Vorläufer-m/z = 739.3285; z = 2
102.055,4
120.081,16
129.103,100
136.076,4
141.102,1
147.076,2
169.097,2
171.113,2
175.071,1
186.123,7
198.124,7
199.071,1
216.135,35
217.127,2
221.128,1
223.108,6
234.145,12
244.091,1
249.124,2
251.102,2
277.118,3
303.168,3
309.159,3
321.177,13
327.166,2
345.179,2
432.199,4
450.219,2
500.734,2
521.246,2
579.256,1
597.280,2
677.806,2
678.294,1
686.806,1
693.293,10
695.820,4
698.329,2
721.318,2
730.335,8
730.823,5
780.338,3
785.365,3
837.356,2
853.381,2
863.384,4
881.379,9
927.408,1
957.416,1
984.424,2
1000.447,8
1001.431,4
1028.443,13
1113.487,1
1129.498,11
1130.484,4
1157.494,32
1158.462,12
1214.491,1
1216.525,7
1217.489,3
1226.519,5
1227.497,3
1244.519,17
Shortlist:
1. SYNRGDSTFESKS [99%]
Mods: none | Mass error: -3.8 ppm | Intensity explained: 58% | Backbone bonds with an ion: 10 of 12 | Protein's organism: Homo sapiens | Measured neutral mass: 1476.642 Da
Assignments: 102.055 -> imm(E), 120.081 -> imm(F), 136.076 -> imm(Y), 216.135 -> y2-H2O, 221.128 -> internal TF-CO, 223.108 -> a2, 234.145 -> y2, 249.124 -> internal TF, 251.102 -> b2, 277.118 -> internal FE, 303.168 -> y3-H2O, 321.177 -> y3, 327.166 -> internal ESK-H2O, 345.179 -> internal ESK, 450.219 -> y4, 521.246 -> b4, 579.256 -> b10^2, 597.280 -> y5, 677.806 -> b12-H2O^2, 678.294 -> b12-NH3^2, 686.806 -> b12^2, 693.293 -> b6, 695.820 -> y12^2, 698.329 -> y6, 730.335 -> parent-H2O^2, 730.823 -> parent-NH3^2, 780.338 -> b7, 785.365 -> y7, 853.381 -> a8, 881.379 -> b8, 957.416 -> y9, 1000.447 -> a9, 1028.443 -> b9, 1157.494 -> b10, 1216.525 -> a11, 1226.519 -> b11-H2O, 1227.497 -> b11-NH3, 1244.519 -> b11

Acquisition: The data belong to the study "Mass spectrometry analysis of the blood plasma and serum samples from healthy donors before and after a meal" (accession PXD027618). The sample was prepared from Homo sapiens. Experimental condition: material: blood serum; clinical group: healthy; extract: endogenous peptides (below 10 kDa ultrafiltrate, C18 desalted). The peptides under study were measured in the absence of a protease digestion step. The instrument was Q Exactive HF.